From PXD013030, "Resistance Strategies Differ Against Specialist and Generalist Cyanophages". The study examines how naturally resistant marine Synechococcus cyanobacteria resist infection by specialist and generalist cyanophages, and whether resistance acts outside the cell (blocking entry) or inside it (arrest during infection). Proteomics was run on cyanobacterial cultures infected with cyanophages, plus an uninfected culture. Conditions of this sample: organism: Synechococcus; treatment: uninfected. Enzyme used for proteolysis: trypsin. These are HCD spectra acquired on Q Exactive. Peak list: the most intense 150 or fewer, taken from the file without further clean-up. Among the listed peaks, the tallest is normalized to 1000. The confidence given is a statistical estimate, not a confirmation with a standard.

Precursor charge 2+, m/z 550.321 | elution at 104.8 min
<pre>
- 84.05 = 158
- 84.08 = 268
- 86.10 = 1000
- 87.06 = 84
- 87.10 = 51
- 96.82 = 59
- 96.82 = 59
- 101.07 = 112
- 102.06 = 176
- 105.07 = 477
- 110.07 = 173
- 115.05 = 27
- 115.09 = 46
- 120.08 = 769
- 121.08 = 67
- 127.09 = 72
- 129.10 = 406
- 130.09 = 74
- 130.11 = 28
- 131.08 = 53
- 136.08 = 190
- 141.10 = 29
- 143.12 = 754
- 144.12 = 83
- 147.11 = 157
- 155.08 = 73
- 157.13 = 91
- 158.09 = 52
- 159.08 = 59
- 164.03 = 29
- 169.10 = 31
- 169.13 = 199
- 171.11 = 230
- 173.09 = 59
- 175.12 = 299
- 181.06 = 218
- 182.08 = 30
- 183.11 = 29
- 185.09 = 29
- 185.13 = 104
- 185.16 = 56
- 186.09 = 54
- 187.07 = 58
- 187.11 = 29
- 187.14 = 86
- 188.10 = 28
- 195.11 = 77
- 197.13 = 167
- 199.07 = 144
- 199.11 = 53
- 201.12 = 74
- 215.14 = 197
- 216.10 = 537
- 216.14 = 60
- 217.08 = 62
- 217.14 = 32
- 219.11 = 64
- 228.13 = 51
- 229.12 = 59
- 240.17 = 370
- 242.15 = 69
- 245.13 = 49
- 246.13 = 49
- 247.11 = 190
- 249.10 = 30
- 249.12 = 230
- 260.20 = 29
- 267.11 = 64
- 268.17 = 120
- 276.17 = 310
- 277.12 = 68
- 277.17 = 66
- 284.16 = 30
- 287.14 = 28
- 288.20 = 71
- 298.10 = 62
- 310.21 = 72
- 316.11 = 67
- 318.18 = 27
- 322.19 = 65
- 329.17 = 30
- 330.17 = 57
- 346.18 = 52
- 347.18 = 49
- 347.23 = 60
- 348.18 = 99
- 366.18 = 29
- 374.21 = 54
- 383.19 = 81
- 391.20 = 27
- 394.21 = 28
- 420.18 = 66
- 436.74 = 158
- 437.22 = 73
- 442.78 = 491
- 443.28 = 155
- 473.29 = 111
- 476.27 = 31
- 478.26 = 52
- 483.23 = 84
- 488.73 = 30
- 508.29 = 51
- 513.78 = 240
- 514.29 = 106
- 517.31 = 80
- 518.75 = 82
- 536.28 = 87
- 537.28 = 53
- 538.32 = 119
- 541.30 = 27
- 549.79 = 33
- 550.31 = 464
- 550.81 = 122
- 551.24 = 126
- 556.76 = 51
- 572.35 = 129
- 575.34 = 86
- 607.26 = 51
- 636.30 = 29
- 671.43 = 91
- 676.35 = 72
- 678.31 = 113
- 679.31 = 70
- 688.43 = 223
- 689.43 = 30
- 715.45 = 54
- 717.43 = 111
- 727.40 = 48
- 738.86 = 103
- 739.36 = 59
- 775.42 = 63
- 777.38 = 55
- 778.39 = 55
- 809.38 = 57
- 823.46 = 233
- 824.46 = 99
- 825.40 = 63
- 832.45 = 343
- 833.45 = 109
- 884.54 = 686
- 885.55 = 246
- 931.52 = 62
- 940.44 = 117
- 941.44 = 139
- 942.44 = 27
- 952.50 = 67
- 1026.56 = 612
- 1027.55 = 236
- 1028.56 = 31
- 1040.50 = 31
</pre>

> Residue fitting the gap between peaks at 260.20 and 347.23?
Spacing 87.03 -> serine (S), residue mass 87.03.

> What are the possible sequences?
SQPVLVESIK
Match confidence: near certain

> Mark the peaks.
84.05: imm E-H2O, 84.08: imm K-NH3, 86.10: imm L/I, 87.10: imm L/I 13C, 101.07: imm Q, 102.06: imm E, 129.10: y1-H2O, 130.09: y1-NH3, 130.11: y1-H2O 13C, 147.11: y1, 188.10: a2, 199.07: b2-NH3, 216.10: b2, 260.20: y2, 310.21: int(PVL), 330.17: int(ESI), 347.23: y3, 394.21: b4-H2O, 442.78: y8++, 443.28: y8++ 13C, 476.27: y4, 538.32: int(PVLVE), 575.34: y5, 688.43: y6, 689.43: y6 13C, 884.54: y8, 885.55: y8 13C

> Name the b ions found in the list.
b2.

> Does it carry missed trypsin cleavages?
Zero.

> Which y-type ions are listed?
y1, y2, y3, y4, y5, y6 and y8.